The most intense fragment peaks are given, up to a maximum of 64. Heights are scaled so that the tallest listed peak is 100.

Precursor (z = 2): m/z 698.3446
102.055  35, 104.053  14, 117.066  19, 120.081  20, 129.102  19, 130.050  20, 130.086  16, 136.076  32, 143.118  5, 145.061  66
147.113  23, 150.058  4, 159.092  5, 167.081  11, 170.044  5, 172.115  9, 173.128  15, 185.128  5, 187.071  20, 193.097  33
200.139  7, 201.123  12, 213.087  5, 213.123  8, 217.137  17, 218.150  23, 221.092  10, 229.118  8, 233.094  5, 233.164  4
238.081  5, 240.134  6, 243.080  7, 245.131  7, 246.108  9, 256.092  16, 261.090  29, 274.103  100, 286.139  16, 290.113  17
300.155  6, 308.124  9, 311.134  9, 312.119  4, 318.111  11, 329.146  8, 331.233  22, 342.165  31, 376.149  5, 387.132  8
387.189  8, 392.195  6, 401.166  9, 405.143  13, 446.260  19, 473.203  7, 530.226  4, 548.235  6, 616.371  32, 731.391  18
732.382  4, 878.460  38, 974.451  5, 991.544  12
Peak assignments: 102.055 imm. E, 104.053 imm. M, 117.066 a2, 120.081 imm. F, 129.102 y1-H2O, 130.086 y1-NH3, 145.061 b2, 147.113 y1, 185.128 internal-LA, 187.071 internal-GE, 200.139 y2-H2O, 201.123 y2-NH3, 217.137 internal-ML-CO, 218.150 y2, 229.118 internal-ID, 233.094 internal-EM-CO, 243.080 internal-EM-H2O, 245.131 internal-ML, 246.108 a3, 256.092 b3-H2O, 261.090 internal-EM, 274.103 b3, 286.139 internal-DGI, 300.155 internal-DLA, 318.111 internal-GEM, 331.233 y3, 387.132 b4-H2O, 401.166 internal-DGID, 405.143 b4, 446.260 y4, 616.371 y6, 731.391 y7, 878.460 y8, 991.544 y9
Proposed peptides:
  SGEMLFDGIDLAK - very high
Mods: none | Order taken from the database: S1-G2, G8-I9

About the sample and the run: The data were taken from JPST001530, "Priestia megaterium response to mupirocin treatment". Species sampled: Priestia megaterium NBRC 15308 = ATCC 14581. Recorded for this sample: strain: NBRC 15308 (ATCC 14581). Peptides were generated by digestion with trypsin. Source instrument: Q Exactive.